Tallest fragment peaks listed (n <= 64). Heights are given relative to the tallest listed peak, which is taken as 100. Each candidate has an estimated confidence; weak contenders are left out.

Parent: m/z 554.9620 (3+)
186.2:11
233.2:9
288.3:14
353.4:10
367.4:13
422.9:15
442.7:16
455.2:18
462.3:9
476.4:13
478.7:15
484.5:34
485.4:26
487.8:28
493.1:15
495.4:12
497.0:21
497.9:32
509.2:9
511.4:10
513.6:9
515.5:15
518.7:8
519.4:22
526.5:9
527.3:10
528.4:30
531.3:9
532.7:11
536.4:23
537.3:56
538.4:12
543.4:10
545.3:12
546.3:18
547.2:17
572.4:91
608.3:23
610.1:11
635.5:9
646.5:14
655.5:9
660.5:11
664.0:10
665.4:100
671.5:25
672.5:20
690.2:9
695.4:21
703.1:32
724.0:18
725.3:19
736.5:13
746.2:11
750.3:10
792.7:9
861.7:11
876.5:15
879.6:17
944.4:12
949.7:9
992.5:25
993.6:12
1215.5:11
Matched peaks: [(288.3, "y2"), (487.8, "b9-H2O²⁺"), (497.0, "b9²⁺"), (515.5, "y4"), (528.4, "y10²⁺"), (537.3, "b10-H2O²⁺"), (546.3, "b10²⁺"), (572.4, "y5"), (608.3, "b5"), (671.5, "y6"), (695.4, "b6"), (724.0, "y13²⁺"), (992.5, "b9"), (993.6, "b9 M+1")]
Interpretation: TDDYISPSIVGNLLR, probability 0.99
PTMs: none | Elemental formula: C73H119N19O25 | Share of listed intensity explained: 34% | Bonds covered: 7 of 14 | Measured neutral mass: 1661.864 Da

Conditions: Species listed for the study: Bathymodiolus thermophilus and Bathymodiolus azoricus. Experimental condition: material: gill tissue. Protease used: trypsin. Expect fragment mass errors of up to 0.5 m/z.